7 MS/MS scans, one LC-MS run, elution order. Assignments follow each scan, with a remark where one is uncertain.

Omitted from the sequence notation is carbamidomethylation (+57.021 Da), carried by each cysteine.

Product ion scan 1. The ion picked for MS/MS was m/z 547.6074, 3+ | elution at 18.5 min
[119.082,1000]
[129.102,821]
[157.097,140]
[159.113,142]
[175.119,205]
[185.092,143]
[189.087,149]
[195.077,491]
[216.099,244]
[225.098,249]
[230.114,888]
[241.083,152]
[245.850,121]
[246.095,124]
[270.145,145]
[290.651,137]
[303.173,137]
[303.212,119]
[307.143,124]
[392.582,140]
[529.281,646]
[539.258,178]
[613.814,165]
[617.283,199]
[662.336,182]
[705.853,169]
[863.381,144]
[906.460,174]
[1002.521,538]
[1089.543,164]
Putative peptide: TQSPHSPKEESERK at M+1
Chance of being right: 90%
Competing matches: n/a
Modifications: none | Monoisotopic mass: 1638.7962 Da | From protein: Rho GTPase-activating protein 21 (Arhgap21, Q6DFV3) | Protein positions: 1088-1101 | Residues the ladder does not order: T1-Q2, P7-E12, R13-K14
Ions assigned: y_1-H2O (129.102) | b_2 (230.114) | y_2 (303.212) | y_10(2+) (613.814) | y_11(2+) (662.336) | y_12(2+) (705.853) | y_8 (1002.521) | y_9 (1089.543)

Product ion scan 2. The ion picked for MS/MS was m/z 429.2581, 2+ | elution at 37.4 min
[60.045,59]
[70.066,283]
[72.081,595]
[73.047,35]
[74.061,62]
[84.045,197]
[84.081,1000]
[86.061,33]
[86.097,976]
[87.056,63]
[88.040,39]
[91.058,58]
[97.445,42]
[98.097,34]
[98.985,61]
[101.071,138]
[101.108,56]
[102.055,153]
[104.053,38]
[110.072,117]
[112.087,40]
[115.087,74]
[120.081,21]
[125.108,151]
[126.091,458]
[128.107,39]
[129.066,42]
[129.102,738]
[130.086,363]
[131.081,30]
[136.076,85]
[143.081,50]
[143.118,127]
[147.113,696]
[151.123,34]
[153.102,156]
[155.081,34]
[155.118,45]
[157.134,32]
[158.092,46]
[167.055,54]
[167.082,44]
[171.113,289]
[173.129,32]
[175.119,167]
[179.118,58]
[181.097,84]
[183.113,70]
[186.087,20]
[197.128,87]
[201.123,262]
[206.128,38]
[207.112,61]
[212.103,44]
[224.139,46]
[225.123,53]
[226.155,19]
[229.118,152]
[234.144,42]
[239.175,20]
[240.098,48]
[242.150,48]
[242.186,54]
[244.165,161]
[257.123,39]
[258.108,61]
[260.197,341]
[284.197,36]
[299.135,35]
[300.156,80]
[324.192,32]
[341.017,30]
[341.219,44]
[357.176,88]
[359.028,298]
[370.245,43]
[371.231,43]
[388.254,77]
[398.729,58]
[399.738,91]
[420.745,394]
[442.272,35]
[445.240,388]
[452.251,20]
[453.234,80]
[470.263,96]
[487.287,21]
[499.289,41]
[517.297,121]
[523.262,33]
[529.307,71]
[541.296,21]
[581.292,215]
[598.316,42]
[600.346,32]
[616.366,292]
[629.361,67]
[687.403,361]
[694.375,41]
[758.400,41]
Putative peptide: [Acetyl]-KAVEQLK
Chance of being right: 90%
Competing matches: n/a
Modifications: acetylation on the N-terminus | Monoisotopic mass: 856.5018 Da | From protein: Guanine nucleotide-binding protein G(I)/G(S)/G(O) subunit gamma-4 (Gng4, P50153) | Protein positions: 18-24 | Residues the ladder does not order: none
Ions assigned: immonium V (72.081) | immonium E-H2O (84.045) | immonium K-NH3 (84.081) | immonium L/I (86.097) | immonium Q (101.071) | immonium K (101.108) | immonium E (102.055) | y_1-H2O (129.102) | y_1-NH3 (130.086) | a_1 (143.118) | y_1 (147.113) | b_1 (171.113) | VE-CO internal (201.123) | b_2-H2O (224.139) | b_2-NH3 (225.123) | VE internal (229.118) | EQ-H2O internal (240.098) | b_2 (242.150) | y_2-H2O (242.186) | EQ internal (258.108) | y_2 (260.197) | AVE internal (300.156) | b_3-NH3 (324.192) | b_3 (341.219) | VEQ internal (357.176) | y_3-H2O (370.245) | y_3-NH3 (371.231) | y_3 (388.254) | precursor-NH3(2+) (420.745) | b_4-H2O (452.251) | b_4-NH3 (453.234) | b_4 (470.263) | y_4-H2O (499.289) | y_4 (517.297) | b_5-NH3 (581.292) | b_5 (598.316) | y_5 (616.366) | y_6 (687.403) | b_6-NH3 (694.375)

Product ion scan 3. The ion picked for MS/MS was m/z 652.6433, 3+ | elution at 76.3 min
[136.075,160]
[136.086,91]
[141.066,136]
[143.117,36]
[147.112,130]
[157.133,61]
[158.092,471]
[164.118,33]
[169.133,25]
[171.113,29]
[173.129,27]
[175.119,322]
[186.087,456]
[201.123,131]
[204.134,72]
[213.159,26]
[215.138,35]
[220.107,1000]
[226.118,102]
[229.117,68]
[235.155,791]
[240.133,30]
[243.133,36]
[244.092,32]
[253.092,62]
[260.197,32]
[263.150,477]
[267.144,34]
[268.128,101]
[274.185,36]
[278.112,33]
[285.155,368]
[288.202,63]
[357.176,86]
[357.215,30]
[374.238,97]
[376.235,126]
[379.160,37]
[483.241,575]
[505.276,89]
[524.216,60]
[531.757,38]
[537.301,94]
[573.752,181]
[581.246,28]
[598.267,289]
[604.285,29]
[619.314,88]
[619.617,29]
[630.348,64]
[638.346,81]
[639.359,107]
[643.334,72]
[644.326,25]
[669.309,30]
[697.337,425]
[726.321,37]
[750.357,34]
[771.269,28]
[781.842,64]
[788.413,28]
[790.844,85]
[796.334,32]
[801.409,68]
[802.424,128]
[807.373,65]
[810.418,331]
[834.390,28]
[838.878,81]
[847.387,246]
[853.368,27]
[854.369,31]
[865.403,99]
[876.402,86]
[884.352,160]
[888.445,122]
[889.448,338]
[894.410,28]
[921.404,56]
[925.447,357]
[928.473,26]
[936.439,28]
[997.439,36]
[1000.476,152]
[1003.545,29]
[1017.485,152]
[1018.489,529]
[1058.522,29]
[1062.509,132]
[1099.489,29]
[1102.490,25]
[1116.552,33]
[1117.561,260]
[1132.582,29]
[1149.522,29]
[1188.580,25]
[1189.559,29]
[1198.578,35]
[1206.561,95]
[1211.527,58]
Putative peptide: [Delta:H(2)C(2)]-VHLENMGSHDIVDGNHR
Chance of being right: 85%
Competing matches: something else, probability 15%
Modifications: an acetaldehyde adduct on the N-terminus | Monoisotopic mass: 1954.9068 Da | Residues the ladder does not order: V1-H2, G14-H16
Ions assigned: y_1-NH3 (158.092) | y_1 (175.119) | DI-CO internal (201.123) | IV internal (213.159) | LE-CO internal (215.138) | DI internal (229.117) | a_2 (235.155) | LE internal (243.133) | EN internal (244.092) | HD internal (253.092) | b_2 (263.150) | LEN internal (357.176) | b_3 (376.235) | y_4 (483.241) | b_4 (505.276) | y_9(2+) (531.757) | b_10(2+) (573.752) | y_5-NH3 (581.246) | y_5 (598.267) | b_5 (619.314) | y_12(2+) (669.309) | y_6 (697.337) | y_13(2+) (726.321) | b_6 (750.357) | y_14-H2O(2+) (781.842) | y_14(2+) (790.844) | b_7 (807.373) | y_7 (810.418) | y_15-NH3(2+) (838.878) | y_15(2+) (847.387) | b_8-H2O (876.402) | b_8 (894.410) | y_8 (925.447) | y_9 (1062.509) | y_11 (1206.561)

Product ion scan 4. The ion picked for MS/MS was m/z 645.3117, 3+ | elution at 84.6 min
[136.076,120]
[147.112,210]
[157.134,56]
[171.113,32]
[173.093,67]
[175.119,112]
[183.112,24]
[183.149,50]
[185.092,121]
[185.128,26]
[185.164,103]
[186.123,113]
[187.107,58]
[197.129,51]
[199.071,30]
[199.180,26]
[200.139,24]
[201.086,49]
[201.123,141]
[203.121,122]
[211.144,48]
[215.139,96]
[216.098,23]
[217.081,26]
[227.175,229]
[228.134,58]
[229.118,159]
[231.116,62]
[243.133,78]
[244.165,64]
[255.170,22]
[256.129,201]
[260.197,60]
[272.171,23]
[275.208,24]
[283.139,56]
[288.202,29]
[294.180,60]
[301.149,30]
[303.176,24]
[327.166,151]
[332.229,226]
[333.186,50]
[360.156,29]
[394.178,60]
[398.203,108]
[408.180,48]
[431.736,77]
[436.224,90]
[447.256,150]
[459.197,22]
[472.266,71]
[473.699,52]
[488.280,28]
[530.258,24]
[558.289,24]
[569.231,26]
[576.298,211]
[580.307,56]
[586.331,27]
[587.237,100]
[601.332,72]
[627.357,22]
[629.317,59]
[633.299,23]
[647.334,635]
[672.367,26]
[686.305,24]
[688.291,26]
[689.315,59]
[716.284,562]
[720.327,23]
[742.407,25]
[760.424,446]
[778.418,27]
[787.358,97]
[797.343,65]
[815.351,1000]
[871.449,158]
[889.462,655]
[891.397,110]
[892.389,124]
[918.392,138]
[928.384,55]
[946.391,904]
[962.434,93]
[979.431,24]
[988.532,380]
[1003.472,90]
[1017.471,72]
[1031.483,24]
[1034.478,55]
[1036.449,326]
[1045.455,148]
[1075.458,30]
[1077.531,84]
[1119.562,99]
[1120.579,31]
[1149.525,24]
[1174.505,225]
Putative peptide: EERGDEVMVELAEN[Deamidated]GKK
Chance of being right: 99%
Competing matches: n/a
Modifications: deamidation on N14 | Monoisotopic mass: 1932.9099 Da | From protein: Myosin-10 (Myh10, Q61879) | Protein positions: 52-68 | Residues the ladder does not order: E1-D5
Ions assigned: y_1 (147.112) | LA-CO internal (157.134) | AE-CO internal (173.093) | LA internal (185.128) | GK internal (186.123) | AE internal (201.086) | EV-CO internal (201.123) | VM-CO internal (203.121) | EL-CO internal (215.139) | EV internal (229.118) | VM internal (231.116) | EL internal (243.133) | y_2 (275.208) | N[Deamidated]GK internal (301.149) | y_3 (332.229) | EVM internal (360.156) | b_7(2+) (408.180) | y_8-H2O(2+) (436.224) | y_4 (447.256) | b_8(2+) (473.699) | y_5-H2O (558.289) | b_5-H2O (569.231) | y_5 (576.298) | b_5 (587.237) | y_6 (647.334) | a_6 (688.291) | b_6 (716.284) | y_7-H2O (742.407) | y_7 (760.424) | a_7 (787.358) | b_7-H2O (797.343) | b_7 (815.351) | y_8-H2O (871.449) | y_8 (889.462) | a_8 (918.392) | b_8-H2O (928.384) | b_8 (946.391) | y_9 (988.532) | a_9 (1017.471) | b_9 (1045.455) | y_10 (1119.562) | b_10 (1174.505)

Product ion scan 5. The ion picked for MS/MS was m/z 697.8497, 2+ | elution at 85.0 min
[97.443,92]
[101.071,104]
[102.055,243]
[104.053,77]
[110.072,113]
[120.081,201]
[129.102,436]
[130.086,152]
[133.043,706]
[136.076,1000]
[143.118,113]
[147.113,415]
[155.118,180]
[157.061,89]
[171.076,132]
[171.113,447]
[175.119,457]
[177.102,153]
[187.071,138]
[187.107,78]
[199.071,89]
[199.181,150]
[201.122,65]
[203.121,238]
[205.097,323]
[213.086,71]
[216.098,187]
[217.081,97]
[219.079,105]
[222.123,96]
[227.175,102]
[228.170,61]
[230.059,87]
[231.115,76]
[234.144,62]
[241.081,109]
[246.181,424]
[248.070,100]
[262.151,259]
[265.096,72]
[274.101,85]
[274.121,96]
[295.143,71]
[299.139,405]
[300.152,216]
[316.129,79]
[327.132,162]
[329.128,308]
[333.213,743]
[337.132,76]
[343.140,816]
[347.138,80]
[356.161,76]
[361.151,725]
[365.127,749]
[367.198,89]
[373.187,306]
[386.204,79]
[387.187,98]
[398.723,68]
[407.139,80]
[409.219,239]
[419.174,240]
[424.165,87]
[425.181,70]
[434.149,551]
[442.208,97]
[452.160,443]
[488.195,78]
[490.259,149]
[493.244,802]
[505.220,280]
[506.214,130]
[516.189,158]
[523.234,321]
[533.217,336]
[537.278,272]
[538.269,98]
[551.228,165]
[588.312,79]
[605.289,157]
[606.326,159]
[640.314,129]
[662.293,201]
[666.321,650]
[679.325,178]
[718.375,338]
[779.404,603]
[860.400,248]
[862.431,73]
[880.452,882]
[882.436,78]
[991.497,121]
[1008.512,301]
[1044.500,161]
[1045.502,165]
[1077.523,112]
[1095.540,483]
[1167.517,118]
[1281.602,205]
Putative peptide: LGESQTLQ[Deamidated]QFSR
Chance of being right: 90%
Competing matches: LGESQTLQQ[Deamidated]FSR, probability 10%
Too few site-determining ions to place the modification firmly.
Modifications: deamidation on Q8 | Monoisotopic mass: 1393.6838 Da | From protein: Spectrin alpha chain, non-erythrocytic 1 (Sptan1, P16546) | Protein positions: 1547-1558 | Residues the ladder does not order: none
Ions assigned, assuming the first: immonium Q (101.071) | immonium E (102.055) | immonium F (120.081) | a_2 (143.118) | b_2 (171.113) | y_1 (175.119) | y_2 (262.151) | GES internal (274.101) | b_3 (300.152) | b_4 (387.187) | y_3 (409.219) | y_4 (537.278) | y_5 (666.321) | y_6 (779.404) | y_7 (880.452) | y_8 (1008.512) | y_9-H2O (1077.523) | y_9 (1095.540) | y_11 (1281.602)

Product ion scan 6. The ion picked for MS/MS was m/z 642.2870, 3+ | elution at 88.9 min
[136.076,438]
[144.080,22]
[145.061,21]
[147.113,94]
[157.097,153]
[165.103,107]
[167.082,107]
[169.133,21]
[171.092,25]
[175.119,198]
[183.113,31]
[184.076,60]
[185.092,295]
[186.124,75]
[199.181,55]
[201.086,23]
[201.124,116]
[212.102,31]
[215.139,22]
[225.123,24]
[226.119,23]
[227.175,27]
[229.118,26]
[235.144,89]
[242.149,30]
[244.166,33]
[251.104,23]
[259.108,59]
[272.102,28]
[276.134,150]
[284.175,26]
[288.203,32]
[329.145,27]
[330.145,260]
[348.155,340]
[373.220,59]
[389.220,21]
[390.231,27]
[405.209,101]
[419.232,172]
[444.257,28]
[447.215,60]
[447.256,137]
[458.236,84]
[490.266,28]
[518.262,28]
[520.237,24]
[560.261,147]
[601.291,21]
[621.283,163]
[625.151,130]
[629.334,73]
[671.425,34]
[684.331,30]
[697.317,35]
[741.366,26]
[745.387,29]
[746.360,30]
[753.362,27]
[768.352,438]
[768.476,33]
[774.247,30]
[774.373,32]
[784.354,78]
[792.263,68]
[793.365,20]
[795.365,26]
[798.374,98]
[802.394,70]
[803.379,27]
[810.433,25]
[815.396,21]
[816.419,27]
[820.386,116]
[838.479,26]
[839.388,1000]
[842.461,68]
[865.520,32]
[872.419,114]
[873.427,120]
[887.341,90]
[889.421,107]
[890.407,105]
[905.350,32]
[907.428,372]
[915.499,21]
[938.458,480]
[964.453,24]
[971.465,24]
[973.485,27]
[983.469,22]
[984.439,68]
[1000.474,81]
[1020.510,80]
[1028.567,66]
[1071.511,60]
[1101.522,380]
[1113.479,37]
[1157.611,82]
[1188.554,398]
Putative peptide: FQLFM[Oxidation]QEAESHPQCR at M+1
Chance of being right: 85%
Competing matches: something else, probability 15%
Modifications: oxidation on M5 | Monoisotopic mass: 1922.8404 Da | From protein: Rho guanine nucleotide exchange factor 11 (Arhgef11, Q68FM7) | Protein positions: 883-897 | Residues the ladder does not order: F1-Q2, F4-Q6, A8-E9, P12-Q13
Ions assigned: y_1 (175.119) | b_2-NH3 (259.108) | b_2 (276.134) | b_3 (389.220) | y_4 (560.261) | y_5 (697.317) | y_6 (784.354) | b_6-H2O (793.365) | b_13(2+) (795.365) | y_8 (984.439) | y_9 (1113.479)

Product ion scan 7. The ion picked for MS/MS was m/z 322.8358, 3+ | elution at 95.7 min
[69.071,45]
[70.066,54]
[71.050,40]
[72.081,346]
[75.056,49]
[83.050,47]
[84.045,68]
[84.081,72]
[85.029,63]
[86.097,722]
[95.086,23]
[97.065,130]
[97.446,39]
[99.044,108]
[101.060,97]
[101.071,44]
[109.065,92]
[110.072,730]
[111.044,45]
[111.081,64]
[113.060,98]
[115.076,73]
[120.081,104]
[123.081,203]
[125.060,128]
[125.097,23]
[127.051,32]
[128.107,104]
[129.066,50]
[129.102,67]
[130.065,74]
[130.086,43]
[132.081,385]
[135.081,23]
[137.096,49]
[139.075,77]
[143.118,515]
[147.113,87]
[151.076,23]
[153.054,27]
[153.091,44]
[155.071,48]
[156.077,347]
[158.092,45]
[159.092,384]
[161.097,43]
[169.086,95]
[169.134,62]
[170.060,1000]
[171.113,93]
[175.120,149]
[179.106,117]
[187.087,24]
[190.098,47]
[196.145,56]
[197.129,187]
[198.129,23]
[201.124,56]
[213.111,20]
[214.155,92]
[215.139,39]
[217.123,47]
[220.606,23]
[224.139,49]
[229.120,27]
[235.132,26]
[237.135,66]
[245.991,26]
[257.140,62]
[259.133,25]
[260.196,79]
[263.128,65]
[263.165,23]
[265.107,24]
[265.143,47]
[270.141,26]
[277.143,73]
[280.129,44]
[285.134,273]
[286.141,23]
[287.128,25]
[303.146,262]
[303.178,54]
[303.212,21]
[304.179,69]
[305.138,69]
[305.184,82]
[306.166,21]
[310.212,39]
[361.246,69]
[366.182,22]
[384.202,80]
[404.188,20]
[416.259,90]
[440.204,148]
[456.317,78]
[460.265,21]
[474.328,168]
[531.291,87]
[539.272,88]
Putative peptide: WQIVHFH
Chance of being right: 30%
Competing matches: something else, probability 70%
Ions assigned: immonium V (72.081) | immonium Q-NH3 (84.045) | immonium L/I (86.097) | immonium Q (101.071) | immonium H (110.072) | immonium F (120.081) | y_1 (156.077) | immonium W (159.092) | y_3(2+) (220.606) | y_4(2+) (270.141) | y_2-H2O (285.134) | y_2 (303.146) | VHF internal (384.202) | y_3 (440.204) | y_4 (539.272)

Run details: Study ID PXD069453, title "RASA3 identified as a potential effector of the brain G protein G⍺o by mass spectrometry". The sample was sourced from Mus musculus. Sample conditions: material: whole brain lysate immunoprecipitate; treatment: anti-Gαo IP, GDP; dose: 100 µM nucleotide; extract: gel plug in-gel tryptic digest. The protease here was trypsin. Spectra from Q Exactive Plus, fragmentation method HCD.